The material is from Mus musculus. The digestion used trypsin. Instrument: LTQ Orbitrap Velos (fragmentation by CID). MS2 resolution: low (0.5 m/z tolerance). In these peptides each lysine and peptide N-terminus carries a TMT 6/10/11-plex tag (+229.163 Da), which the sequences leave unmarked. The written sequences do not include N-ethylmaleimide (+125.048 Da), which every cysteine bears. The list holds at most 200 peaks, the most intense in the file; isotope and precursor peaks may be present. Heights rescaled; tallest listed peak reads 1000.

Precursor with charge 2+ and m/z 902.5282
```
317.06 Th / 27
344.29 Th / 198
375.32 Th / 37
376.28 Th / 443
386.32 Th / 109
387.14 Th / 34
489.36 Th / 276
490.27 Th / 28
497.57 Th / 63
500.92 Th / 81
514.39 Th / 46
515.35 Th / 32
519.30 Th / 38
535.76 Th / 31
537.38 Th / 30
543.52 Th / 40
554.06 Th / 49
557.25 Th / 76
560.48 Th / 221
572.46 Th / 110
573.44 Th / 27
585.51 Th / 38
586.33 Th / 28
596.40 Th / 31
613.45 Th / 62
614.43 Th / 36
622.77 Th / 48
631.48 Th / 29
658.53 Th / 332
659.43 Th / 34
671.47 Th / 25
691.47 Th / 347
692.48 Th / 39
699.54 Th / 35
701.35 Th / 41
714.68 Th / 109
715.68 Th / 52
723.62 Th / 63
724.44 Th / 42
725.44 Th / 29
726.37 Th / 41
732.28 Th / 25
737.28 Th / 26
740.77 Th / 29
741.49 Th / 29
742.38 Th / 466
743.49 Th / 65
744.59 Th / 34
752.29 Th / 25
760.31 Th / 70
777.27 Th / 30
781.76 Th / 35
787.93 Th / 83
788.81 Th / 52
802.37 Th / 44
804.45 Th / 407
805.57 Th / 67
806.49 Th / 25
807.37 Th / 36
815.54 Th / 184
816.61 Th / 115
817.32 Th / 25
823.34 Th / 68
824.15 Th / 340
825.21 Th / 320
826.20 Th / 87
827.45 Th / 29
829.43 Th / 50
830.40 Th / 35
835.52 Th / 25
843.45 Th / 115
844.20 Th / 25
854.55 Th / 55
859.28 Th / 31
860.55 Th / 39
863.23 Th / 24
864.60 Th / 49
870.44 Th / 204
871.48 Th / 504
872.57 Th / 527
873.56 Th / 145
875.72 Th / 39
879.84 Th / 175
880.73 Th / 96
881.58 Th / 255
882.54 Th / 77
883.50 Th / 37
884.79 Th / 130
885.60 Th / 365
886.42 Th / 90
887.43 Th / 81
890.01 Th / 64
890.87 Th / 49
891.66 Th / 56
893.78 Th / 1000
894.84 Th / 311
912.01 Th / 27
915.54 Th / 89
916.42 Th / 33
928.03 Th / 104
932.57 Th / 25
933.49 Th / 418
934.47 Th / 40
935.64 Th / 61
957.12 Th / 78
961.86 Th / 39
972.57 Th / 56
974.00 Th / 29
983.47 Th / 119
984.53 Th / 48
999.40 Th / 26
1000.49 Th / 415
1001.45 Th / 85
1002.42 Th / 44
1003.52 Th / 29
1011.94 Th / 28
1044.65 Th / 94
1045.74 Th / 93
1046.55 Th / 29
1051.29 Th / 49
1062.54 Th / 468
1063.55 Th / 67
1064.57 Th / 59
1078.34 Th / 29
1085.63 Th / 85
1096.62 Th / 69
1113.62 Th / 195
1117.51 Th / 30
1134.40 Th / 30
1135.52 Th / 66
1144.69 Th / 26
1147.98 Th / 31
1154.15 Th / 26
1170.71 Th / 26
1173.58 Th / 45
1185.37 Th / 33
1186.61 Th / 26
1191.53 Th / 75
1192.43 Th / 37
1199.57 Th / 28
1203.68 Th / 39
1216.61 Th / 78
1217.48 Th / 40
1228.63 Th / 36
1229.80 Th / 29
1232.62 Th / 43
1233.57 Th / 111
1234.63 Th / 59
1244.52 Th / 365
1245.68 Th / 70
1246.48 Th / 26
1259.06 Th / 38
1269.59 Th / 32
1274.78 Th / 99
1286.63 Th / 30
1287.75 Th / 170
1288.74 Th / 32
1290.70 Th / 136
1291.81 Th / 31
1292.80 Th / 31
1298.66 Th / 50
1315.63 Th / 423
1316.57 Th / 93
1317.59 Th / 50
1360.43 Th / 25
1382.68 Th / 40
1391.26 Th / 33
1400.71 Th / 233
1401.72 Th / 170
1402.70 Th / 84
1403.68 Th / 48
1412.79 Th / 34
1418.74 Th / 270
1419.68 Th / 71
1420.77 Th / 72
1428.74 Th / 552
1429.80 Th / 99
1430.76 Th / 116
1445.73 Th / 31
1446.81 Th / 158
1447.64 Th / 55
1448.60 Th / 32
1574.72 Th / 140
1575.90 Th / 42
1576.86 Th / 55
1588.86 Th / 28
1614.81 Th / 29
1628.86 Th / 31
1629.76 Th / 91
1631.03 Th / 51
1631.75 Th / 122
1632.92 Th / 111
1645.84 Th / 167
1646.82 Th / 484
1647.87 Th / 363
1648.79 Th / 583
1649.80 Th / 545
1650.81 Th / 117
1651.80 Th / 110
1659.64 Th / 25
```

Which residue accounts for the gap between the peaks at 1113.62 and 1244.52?
The residue matching the gap of 130.90 is methionine (M), residue mass 131.04.

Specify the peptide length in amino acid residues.
Residue count: 11.

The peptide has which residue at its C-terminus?
Lysine, i.e. K.

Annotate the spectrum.
y_1 376.28, b_1 386.32, b_1 isotope 387.14, y_2 489.36, y_2 isotope 490.27, b_6++ 500.92, b_2 514.39, y_3 560.48, b_3 613.45, b_9++ 658.53, y_4 691.47, y_4 isotope 692.48, b_4 742.38, b_4 isotope 743.49, y_5 804.45, y_5 isotope 805.57, a_5 843.45, b_5 871.48, precursor-H2O++ 893.78, y_6-H2O 915.54, y_6 933.49, y_6 isotope 934.47, b_6-NH3 983.47, b_6-NH3 isotope 984.53, b_6 1000.49, b_6 isotope 1001.45, y_7 1062.54, y_7 isotope 1063.55, b_7-NH3 1096.62, b_7 1113.62, y_8-H2O 1173.58, y_8 1191.53, y_8 isotope 1192.43, b_8 1244.52, b_8 isotope 1245.68, y_9 1290.70, y_9 isotope 1291.81, b_9-NH3 1298.66, b_9 1315.63, b_9 isotope 1316.57, y_10-H2O or a_10 1400.71, y_10 1418.74, y_10 isotope 1419.68, b_10 1428.74, b_10 isotope 1429.80

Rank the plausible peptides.
RQVEEEIMALK 0.99

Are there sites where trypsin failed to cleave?
It contains 1, located after R1.

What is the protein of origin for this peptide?
Plectin (Plec, Q9QXS1), residues 2066 to 2076.